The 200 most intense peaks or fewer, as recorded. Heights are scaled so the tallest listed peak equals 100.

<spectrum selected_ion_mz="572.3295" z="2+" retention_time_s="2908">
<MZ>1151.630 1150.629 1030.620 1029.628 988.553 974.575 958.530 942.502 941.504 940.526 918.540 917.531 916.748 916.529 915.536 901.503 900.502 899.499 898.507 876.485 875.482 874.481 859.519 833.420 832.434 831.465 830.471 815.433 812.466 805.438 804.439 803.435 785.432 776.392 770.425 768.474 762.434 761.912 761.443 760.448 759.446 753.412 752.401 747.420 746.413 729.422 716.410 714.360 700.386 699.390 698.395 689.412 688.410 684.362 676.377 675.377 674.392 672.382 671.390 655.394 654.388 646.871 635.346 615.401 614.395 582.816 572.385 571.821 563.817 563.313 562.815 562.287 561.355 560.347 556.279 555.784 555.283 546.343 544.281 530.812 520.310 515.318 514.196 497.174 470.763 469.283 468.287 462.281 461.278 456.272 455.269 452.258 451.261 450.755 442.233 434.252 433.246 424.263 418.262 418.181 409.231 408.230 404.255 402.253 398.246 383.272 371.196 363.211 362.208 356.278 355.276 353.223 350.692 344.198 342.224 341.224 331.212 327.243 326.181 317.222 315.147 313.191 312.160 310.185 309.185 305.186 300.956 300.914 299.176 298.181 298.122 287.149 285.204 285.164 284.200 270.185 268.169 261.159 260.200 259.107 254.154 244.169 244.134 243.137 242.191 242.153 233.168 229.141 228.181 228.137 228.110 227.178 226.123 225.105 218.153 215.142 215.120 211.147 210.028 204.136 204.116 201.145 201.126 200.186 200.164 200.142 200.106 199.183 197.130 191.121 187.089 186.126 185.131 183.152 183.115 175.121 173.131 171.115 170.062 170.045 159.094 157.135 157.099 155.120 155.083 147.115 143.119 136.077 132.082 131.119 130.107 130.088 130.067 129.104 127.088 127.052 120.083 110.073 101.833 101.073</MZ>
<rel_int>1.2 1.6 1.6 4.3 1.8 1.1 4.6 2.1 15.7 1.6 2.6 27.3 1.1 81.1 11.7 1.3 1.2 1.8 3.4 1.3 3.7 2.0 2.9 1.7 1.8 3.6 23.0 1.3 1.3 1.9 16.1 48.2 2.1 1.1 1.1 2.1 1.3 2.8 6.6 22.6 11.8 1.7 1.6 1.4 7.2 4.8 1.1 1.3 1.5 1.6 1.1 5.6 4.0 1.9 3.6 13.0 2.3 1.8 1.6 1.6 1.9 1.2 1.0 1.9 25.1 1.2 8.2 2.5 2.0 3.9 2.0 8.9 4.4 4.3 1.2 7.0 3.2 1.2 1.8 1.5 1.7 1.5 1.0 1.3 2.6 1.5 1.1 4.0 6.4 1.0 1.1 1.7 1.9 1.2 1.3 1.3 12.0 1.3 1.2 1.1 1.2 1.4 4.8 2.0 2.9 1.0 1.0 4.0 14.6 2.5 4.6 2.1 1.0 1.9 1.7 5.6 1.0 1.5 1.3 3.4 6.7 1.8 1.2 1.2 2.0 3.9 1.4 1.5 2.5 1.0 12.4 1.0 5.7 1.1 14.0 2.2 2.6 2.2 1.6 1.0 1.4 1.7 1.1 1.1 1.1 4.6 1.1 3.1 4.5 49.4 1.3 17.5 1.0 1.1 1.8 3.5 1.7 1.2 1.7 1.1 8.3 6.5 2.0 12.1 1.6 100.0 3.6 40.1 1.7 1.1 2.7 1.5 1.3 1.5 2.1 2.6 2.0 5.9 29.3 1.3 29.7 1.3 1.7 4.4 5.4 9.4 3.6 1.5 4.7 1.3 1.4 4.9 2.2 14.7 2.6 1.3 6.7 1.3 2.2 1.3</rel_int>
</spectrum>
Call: [Carbamidomethyl]-GLLGAIEAGGTK
Est. probability: 55%
Other possibilities: another sequence or form (45%)
Measured neutral mass: 1142.644 Da
Labelled peaks: y1-H2O+ 129.104, y1-NH3+ 130.088, y1-H2O+ isotope 130.107, y1+ 147.115, a2+ 200.142, b2+ 228.137, b2+ isotope 229.141, internal LGA 242.153, internal LLG 284.200, internal LLG isotope 285.204, y3+ 305.186, b3+ 341.224, b3+ isotope 342.224, y4-H2O+ 344.198, y4+ 362.208, y4+ isotope 363.211, internal GAIE 371.196, b4+ 398.246, y5+ 433.246, y5+ isotope 434.252, b5+ 469.283, y6-H2O+ 544.281, y6+ 562.287, y7+ 675.377, y7+ isotope 676.377, y8+ 746.413, y8+ isotope 747.420, y9-H2O+ 785.432, y9+ 803.435, y9+ isotope 804.439, y9+ 2nd isotope 805.438, y10-H2O+ 898.507, y10-NH3+ 899.499, y10-NH3+ isotope 900.502, y10+ 916.529, y10+ isotope 917.531, y10+ 2nd isotope 918.540

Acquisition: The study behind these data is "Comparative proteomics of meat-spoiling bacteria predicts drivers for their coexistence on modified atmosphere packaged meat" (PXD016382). Sample details: material: bacterial cells; medium: meat simulation medium; time: exponential growth phase. Peptides were produced with trypsin as the protease. Spectra were recorded on Q Exactive HF-X using HCD fragmentation.